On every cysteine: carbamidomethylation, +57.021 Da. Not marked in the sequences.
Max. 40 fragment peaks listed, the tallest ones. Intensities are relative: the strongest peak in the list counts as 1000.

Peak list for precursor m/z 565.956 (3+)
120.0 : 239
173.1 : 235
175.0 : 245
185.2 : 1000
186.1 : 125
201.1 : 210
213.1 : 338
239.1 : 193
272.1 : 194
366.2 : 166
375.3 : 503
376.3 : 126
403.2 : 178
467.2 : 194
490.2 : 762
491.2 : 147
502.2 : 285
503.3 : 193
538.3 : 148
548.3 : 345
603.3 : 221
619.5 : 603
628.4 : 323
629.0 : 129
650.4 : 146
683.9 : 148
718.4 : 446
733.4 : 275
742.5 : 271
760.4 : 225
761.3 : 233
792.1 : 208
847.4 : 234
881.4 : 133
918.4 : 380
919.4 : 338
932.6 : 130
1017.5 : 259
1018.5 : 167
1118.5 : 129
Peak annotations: 175.0 is y1, 185.2 is a2, 213.1 is b2, 375.3 is y3, 376.3 is y3 isotope, 490.2 is y4, 491.2 is y4 isotope, 538.3 is b10-18^2+, 603.3 is y5, 619.5 is y11-18^2+, 628.4 is y11^2+, 683.9 is y12-18^2+, 718.4 is y6, 733.4 is y13-18^2+, 742.5 is y13^2+, 760.4 is b7-18, 761.3 is b14^2+, 792.1 is y14^2+, 847.4 is y7, 918.4 is y8, 1017.5 is y9, 1018.5 is y9 isotope, 1118.5 is y10
Proposed peptide: IVVEHTVAEDIDAER
Probability correct: 99%
Not ruled out: none
Mods: none; Chemical formula: C72H118N20O27; Bond coverage: 12 of 14; Observed mass: 1694.846 Da

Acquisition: The study covers Rhizobium sp. Leaf68 and Sphingomonas sp. Leaf257. The proteins underwent trypsin digestion. Run on Orbitrap Fusion, fragmented with HCD. Expect fragment mass errors of up to 0.5 m/z.